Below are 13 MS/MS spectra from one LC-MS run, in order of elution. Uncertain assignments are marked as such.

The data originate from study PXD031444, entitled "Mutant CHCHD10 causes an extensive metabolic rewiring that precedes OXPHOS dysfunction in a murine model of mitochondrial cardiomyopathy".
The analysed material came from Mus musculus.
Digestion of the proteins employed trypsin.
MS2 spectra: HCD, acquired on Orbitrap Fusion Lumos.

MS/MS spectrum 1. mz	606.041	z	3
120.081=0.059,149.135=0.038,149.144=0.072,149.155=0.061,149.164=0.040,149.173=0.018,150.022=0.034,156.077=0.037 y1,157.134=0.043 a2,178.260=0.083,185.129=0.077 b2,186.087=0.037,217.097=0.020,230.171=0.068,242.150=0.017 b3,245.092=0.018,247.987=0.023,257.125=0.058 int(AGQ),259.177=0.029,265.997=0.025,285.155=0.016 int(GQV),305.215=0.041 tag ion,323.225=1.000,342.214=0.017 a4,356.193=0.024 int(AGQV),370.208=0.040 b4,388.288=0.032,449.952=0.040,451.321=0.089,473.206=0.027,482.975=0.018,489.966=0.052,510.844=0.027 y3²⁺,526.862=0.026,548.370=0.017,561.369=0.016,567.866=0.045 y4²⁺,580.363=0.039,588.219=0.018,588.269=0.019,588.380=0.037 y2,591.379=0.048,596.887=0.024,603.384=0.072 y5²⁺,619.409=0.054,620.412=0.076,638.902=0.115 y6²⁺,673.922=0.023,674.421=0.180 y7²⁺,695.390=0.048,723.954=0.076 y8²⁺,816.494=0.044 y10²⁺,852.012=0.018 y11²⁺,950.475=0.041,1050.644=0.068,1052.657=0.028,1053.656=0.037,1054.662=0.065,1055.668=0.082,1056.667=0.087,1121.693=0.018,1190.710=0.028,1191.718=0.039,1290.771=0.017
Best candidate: IAGQVAAANK[+304.2071]K[+304.2071]H, 99%
Backbone bonds with an ion: 11 of 11
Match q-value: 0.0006
Species: Mus musculus
Residues whose order the peaks leave open: none

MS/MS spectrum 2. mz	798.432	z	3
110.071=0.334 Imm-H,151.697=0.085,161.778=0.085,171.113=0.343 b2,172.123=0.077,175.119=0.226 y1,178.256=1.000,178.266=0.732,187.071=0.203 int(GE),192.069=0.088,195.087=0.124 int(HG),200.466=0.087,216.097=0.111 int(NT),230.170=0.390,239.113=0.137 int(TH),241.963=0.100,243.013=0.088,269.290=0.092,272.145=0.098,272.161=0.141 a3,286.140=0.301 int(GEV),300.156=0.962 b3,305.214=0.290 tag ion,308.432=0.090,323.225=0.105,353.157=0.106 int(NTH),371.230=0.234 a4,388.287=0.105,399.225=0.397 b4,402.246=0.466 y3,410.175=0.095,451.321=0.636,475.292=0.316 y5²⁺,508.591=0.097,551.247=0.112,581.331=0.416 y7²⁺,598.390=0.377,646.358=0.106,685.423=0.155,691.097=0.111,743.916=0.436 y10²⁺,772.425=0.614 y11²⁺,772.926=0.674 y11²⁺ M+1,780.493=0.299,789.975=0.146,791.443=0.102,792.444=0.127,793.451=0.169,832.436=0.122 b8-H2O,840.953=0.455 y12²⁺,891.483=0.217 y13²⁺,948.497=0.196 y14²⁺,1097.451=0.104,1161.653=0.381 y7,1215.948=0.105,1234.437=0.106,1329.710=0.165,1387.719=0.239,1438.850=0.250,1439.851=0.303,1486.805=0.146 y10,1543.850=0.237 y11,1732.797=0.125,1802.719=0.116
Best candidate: LGEVVNTHGPVEPDK[+304.2071]DNIR, 99%
Backbone bonds with an ion: 12 of 18
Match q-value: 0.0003
Species: Mus musculus
Residues whose order the peaks leave open: L1-G2, P10-E12, P13-D14, K15-D16, N17-I18

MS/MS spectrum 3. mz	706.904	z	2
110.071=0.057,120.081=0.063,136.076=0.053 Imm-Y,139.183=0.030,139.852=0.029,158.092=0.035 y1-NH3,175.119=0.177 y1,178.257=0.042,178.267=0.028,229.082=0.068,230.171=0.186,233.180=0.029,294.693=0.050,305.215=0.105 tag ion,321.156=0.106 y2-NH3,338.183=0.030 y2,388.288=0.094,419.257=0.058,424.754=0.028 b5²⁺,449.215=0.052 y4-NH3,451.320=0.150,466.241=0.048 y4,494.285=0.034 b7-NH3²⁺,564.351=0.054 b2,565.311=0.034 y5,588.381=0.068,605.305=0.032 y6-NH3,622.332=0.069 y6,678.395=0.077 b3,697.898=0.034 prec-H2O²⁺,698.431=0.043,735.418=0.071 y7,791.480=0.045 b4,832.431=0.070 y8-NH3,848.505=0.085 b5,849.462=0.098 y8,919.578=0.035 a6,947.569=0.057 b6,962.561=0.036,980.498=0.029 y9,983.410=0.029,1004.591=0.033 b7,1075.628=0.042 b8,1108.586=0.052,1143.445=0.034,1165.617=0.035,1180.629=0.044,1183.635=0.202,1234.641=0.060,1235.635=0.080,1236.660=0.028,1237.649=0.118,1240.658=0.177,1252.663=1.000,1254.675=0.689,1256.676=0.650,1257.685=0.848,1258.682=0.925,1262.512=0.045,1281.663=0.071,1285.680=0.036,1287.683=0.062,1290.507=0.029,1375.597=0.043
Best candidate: K[+304.2071]MNLGVGAYR, 75%; else [+304.2071]-KMNLGVGAYR, 20%
Species: Mus musculus

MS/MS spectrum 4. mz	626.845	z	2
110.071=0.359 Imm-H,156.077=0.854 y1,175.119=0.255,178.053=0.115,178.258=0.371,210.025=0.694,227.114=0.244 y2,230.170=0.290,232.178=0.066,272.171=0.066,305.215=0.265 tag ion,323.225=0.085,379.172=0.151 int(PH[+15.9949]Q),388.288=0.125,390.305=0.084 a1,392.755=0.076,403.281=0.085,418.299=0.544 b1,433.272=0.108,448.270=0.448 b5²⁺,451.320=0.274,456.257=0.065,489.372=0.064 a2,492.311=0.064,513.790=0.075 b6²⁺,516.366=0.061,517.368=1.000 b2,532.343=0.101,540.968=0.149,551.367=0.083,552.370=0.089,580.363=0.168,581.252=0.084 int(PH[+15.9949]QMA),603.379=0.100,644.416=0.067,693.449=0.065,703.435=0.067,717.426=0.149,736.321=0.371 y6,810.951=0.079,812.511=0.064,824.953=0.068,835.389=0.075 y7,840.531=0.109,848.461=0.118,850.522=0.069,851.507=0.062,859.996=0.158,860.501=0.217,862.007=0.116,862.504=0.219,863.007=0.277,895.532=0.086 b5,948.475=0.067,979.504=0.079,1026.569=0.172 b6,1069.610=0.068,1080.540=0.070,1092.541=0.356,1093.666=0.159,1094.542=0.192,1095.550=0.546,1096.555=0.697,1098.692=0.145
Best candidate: [+304.2071]-LVPH[+15.9949]QMAH, 35%; else [+304.2071]-LVP[+15.9949]HQMAH, 15%; else something unlisted, 50%

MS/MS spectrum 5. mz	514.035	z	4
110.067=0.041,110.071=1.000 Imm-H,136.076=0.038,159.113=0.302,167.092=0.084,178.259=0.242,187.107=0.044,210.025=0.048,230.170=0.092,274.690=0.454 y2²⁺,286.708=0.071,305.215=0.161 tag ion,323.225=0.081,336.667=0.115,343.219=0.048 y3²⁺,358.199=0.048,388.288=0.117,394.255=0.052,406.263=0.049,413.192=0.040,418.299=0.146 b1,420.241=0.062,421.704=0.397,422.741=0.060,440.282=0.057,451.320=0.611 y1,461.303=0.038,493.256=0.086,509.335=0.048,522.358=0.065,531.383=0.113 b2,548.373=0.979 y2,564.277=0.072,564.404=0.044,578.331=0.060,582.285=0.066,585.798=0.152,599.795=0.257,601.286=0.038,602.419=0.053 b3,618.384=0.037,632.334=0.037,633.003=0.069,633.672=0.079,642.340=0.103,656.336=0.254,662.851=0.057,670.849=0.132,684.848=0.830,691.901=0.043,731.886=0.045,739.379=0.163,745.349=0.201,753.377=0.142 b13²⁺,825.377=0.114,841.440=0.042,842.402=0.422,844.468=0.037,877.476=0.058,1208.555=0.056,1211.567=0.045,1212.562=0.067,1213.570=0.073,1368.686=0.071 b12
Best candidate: [+304.2071]-IIAC[+57.0215]DGGGGALGHPK[+304.2071], carrying a sodium ion in place of a proton (+21.982 Da) at an undetermined site, 40%; else something unlisted, 60%

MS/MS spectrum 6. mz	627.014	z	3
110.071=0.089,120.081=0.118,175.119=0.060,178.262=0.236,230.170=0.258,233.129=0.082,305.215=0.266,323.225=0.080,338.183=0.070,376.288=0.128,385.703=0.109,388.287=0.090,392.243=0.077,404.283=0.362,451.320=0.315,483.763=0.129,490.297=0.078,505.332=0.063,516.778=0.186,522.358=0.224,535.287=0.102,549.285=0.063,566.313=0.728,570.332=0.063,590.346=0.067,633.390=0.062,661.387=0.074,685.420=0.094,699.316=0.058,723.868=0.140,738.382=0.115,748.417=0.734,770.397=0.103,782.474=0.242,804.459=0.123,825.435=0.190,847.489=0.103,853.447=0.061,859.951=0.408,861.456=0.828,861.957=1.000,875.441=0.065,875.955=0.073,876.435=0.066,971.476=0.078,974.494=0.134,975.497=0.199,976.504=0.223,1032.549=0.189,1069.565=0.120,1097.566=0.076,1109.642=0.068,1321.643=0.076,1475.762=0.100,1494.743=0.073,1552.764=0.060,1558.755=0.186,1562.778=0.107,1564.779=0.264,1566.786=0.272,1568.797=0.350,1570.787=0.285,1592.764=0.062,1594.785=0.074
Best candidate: none found

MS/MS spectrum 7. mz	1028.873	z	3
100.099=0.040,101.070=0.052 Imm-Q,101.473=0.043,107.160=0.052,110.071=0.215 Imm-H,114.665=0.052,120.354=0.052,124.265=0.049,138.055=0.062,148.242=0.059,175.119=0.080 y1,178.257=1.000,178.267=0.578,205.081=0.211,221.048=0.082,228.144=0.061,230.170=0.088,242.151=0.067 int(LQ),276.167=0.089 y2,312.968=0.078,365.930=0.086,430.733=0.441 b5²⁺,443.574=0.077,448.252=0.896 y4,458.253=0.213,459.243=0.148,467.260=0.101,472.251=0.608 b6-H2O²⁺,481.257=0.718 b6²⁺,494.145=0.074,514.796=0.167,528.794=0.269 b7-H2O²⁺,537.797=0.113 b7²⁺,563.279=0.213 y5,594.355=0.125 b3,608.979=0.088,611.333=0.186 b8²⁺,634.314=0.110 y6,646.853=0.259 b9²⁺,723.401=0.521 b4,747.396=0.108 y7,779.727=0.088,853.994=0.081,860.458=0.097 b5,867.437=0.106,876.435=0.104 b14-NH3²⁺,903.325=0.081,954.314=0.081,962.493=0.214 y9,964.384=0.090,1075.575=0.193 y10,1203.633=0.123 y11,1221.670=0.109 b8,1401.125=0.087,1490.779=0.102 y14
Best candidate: [+304.2071]-FAAEHTIFASNTSSLQITNIAN[+0.9840]ATTR, 99%
Backbone bonds with an ion: 17 of 25
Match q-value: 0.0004
Species: Mus musculus
Residues whose order the peaks leave open: F1-A3, S10-T12, S13-L15, T18-N19, A23-T24

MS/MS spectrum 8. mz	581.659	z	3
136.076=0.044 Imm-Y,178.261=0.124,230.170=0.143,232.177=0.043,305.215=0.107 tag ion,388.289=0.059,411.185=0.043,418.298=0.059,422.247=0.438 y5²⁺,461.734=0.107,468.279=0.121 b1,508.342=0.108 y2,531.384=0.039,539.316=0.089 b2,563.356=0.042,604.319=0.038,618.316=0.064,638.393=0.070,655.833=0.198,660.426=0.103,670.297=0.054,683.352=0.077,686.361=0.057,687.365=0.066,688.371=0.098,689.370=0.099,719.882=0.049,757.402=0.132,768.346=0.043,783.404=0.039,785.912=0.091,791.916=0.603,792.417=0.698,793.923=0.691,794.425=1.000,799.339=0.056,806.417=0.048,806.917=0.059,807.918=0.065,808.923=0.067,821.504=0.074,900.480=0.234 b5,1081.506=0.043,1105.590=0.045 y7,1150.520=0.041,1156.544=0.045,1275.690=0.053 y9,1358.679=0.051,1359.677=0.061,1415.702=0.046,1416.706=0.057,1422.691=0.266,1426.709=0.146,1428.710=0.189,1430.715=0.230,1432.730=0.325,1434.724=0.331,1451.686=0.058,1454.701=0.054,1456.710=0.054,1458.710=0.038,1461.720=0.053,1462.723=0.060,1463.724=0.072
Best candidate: [+304.2071]-YAVFDLAEGK[+304.2071] with a sodium ion in place of a proton (+21.982 Da) (unlocalised), 35%; else something unlisted, 65%

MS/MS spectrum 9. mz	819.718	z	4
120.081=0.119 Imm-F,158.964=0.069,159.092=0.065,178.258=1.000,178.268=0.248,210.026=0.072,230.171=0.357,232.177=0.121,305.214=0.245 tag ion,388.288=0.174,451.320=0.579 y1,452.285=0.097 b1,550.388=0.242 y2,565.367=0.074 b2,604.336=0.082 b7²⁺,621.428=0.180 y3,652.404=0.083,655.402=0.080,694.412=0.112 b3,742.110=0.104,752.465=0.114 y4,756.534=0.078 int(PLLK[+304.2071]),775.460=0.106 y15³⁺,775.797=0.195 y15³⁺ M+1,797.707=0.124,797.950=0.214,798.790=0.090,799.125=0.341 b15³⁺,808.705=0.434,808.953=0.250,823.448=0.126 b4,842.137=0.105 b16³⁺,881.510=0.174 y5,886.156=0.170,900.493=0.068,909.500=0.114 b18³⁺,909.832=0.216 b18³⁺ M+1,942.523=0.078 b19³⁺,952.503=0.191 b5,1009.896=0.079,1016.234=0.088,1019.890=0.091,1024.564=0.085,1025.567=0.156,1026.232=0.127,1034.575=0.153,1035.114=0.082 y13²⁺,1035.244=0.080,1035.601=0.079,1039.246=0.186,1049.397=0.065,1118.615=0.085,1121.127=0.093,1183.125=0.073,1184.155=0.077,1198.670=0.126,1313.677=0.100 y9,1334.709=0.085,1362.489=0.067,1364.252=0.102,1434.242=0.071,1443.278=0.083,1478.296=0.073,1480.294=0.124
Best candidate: [+304.2071]-FLEEEVRPLLK[+304.2071]PYGN[+0.9840]EMAVK[+304.2071], 95%
Backbone bonds with an ion: 12 of 19
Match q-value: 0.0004
Species: Mus musculus
Residues whose order the peaks leave open: V6-R7, P8-K11, P12-N15

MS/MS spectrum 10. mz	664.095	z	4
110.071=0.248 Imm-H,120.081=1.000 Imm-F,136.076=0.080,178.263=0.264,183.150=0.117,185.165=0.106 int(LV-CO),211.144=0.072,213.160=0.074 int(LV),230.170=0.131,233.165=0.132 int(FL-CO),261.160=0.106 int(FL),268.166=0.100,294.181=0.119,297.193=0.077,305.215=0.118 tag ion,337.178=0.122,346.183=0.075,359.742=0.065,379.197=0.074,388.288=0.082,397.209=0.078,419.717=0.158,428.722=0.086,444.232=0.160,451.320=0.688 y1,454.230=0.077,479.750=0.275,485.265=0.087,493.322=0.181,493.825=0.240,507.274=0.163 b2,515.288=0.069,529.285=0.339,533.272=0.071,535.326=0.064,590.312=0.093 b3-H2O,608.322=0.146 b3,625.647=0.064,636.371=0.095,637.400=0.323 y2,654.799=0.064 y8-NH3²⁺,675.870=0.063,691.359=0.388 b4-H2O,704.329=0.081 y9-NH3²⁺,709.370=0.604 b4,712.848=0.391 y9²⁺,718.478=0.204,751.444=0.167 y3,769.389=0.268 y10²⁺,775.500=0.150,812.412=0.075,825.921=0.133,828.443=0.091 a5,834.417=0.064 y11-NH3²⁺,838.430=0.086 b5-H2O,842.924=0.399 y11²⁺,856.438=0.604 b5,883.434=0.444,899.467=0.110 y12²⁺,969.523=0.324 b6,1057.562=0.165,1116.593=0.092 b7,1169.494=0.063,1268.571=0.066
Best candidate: [+304.2071]-SDTTFLFLVGQDDHNWK[+304.2071] + a sodium ion in place of a proton (+21.982 Da) (site open), 90%

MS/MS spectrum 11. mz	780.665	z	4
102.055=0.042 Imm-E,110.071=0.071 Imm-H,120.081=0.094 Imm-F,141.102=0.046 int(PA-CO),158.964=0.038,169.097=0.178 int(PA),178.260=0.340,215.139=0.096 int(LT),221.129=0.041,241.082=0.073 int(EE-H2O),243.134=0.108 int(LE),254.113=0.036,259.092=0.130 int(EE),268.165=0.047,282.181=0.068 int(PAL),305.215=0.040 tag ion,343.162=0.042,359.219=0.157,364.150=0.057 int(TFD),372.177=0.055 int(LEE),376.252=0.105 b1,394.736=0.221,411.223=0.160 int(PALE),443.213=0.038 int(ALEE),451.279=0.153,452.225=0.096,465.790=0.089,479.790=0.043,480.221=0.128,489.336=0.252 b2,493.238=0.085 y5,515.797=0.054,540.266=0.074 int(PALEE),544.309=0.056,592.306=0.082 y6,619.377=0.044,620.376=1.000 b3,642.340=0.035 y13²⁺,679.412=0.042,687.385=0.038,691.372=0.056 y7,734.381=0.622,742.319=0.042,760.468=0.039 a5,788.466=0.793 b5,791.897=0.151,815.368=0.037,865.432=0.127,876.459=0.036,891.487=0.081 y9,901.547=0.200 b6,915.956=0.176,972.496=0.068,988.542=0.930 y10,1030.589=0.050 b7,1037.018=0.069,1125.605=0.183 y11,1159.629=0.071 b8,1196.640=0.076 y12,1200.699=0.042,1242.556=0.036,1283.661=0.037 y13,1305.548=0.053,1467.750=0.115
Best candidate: [+304.2071]-ALMPALEELTFDP[+15.9949]SSAHPSLVVSSSGR via the M+1 peak, 90%
Backbone bonds with an ion: 15 of 26
Species: Mus musculus
Residues whose order the peaks leave open: P4-A5, L9-S14, S19-L20, S23-R27

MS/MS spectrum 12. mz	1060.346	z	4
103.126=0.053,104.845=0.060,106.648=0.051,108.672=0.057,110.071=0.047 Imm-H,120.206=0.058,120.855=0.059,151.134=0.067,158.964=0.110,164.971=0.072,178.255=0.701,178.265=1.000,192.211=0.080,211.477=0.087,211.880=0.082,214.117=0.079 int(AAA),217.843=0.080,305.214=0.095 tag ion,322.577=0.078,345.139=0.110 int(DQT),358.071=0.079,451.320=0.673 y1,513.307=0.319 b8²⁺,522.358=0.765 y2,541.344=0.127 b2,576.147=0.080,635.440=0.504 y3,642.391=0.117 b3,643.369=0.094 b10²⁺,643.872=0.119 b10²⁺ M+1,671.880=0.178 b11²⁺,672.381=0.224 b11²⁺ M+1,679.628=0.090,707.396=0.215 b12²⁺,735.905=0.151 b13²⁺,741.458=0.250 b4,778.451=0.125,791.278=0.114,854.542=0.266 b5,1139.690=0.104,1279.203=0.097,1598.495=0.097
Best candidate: [+304.2071]-HVTVIGGGLM[+15.9949]GAGIAQVAAATGHTVVLVDQTEDILAK[+304.2071] via the M+1 peak, 90%
Backbone bonds with an ion: 12 of 36
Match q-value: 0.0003
Species: Mus musculus
Residues whose order the peaks leave open: H1-V2, L9-M10, I14-I34

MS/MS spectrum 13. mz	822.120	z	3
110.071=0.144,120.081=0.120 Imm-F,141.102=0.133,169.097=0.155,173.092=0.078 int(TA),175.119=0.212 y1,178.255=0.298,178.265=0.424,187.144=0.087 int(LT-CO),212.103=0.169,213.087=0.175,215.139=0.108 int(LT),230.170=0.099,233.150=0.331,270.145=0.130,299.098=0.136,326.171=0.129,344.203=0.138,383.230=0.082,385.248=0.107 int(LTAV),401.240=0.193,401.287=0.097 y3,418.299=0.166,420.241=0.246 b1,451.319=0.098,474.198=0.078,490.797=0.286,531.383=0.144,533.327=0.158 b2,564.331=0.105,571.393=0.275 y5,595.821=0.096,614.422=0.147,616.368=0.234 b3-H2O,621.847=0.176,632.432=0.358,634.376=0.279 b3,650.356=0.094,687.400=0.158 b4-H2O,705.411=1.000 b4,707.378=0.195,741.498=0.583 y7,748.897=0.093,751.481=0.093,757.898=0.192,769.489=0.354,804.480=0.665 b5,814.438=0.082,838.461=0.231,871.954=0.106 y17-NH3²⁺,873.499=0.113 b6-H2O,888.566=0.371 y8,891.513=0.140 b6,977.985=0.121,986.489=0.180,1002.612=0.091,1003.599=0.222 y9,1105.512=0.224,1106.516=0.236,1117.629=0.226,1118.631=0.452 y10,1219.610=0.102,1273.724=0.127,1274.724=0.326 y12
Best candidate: [+304.2071]-DLTAVSNNAGVDN[+0.9840]FGLGLLLR, 85%; else [+304.2071]-DLTAVSNNAGVDNFGLGLLLR via the M+1 peak, 5%
Backbone bonds with an ion: 14 of 20
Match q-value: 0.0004
Species: Mus musculus
Residues whose order the peaks leave open: N7-A9, G10-V11, G15-L16, G17-L18